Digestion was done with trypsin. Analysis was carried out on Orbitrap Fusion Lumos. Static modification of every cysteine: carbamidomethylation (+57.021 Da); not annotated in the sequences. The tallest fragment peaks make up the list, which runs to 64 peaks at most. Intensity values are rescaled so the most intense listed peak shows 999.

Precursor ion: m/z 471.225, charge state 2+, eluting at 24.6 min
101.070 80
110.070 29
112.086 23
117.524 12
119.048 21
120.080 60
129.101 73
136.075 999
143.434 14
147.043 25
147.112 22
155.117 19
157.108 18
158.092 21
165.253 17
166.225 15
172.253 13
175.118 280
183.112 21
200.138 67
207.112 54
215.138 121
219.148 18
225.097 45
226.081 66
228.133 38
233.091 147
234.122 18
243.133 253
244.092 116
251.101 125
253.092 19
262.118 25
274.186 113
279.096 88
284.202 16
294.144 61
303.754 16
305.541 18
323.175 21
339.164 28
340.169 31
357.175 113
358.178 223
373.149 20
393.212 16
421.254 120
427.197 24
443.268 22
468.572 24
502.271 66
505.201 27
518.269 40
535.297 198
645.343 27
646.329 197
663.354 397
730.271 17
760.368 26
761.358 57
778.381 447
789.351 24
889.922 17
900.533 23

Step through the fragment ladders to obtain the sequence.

From precursor m/z 471.225 and charge 2+, the neutral mass comes to 940.435 Da.

Stepping through the y ions from the C-terminus, beginning from water plus a proton (19.018):
y1 175.118: +156.100 = R
y2 274.186: +99.068 = V
y3 421.254: +147.068 = F
y4 535.297: +114.043 = N
y5 663.354: +128.057 = Q
y6 778.381: +115.027 = D
From: last y ion; to: whole peptide (MH+); difference: 163.06 = Y

Assigned peptide YDQNFVR, theoretical mass 940.440 Da.

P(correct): 0.99
Fragment annotation:
mz,ion
101.070,imm. Q
112.086,imm. R-17
120.080,imm. F
136.075,imm. Y
157.108,y1-18
158.092,y1-17
175.118,y1
234.122,internal-NF-28
244.092,internal-DQ
251.101,a2
262.118,internal-NF
274.186,y2
279.096,b2
421.254,y3
505.201,internal-DQNF
518.269,y4-17
535.297,y4
646.329,y5-17
663.354,y5
760.368,y6-18
761.358,y6-17
778.381,y6